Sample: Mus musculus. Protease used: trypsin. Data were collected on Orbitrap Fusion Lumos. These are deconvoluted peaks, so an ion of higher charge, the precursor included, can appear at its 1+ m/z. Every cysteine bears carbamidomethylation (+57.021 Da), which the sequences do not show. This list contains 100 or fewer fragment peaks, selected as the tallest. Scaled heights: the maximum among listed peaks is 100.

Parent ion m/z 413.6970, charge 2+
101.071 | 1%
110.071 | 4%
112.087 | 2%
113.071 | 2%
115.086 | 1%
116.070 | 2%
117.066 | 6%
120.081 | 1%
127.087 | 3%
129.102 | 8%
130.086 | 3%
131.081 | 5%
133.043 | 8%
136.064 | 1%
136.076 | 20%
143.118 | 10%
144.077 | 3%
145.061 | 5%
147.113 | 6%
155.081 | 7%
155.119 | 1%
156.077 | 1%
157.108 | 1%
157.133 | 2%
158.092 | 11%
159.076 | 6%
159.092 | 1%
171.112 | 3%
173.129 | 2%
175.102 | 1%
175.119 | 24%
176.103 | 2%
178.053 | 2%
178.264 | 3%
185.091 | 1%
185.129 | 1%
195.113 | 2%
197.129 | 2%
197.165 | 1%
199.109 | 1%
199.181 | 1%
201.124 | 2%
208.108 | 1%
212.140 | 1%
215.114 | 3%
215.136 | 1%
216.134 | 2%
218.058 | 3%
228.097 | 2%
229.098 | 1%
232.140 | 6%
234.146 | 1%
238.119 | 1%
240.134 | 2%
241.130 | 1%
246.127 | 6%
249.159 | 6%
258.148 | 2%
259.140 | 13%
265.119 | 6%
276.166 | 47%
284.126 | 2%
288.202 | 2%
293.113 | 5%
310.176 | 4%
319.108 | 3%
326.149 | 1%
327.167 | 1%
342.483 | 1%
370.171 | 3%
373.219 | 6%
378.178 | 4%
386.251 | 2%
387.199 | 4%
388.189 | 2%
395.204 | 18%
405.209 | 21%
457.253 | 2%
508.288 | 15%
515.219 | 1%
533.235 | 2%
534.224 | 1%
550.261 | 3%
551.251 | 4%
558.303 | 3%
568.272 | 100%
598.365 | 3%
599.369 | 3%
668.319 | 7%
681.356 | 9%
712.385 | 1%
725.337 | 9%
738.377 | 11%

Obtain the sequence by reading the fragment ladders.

For precursor m/z 413.6970 and charge 2+: neutral mass 825.379 Da.

Beginning at water plus a proton (19.018), read the y ions from the C-terminus:
y1 175.119: +156.101 = R
y2 232.140: +57.021 = G
y3 395.204: +163.064 = Y
y4 508.288: +113.084 = L/I
y5 668.319: +160.031 = C(+57.02)
y6 725.337: +57.018 = G
Delta mass, final y ion to intact peptide (MH+): 101.05 = T

For the b series, read from the N-terminus and start from a proton (1.007):
b2 159.076: +158.069 = a gap, perhaps A + S, or G + T
b3 319.108: +160.032 = C(+57.02)

Spectrum assigned to TGCIYGR (calc. 825.380 Da). The mass differences alone cannot distinguish L from I.

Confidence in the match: 99%
Ions assigned:
- immonium R-NH3, 112.09
- a2+, 131.08
- immonium C(cam), 133.04
- immonium Y, 136.08
- y1-H2O+, 157.11
- y1-NH3+, 158.09
- b2+, 159.08
- y1+, 175.12
- y2-NH3+, 215.11
- y2+, 232.14
- b3+, 319.11
- y5-NH3++, 326.15
- y3-NH3+, 378.18
- y3+, 395.20
- y4+, 508.29
- y5+, 668.32
- y6+, 725.34